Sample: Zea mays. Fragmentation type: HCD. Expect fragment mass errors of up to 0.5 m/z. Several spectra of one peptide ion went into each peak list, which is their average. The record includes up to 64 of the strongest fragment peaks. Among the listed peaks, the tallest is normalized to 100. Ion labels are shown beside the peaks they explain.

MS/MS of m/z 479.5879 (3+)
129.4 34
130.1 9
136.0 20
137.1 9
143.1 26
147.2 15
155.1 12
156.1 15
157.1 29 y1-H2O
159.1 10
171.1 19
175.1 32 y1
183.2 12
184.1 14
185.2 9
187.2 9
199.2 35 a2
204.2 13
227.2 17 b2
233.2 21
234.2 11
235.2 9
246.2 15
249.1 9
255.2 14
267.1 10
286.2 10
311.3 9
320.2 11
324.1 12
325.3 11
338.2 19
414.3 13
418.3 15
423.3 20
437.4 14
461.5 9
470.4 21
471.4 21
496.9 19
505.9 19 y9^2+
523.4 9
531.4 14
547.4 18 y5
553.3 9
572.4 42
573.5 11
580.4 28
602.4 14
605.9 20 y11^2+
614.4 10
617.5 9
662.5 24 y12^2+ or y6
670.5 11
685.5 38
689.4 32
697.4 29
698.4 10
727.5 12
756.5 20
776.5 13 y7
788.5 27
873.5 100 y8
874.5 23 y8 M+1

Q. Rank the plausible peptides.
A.
1. LLAEHPNDSSVVR - confident, 99%

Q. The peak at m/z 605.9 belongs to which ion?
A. m/z 605.9 is labelled y11^2+, which refers to the last 11 residues (AEHPNDSSVVR), charge 2+.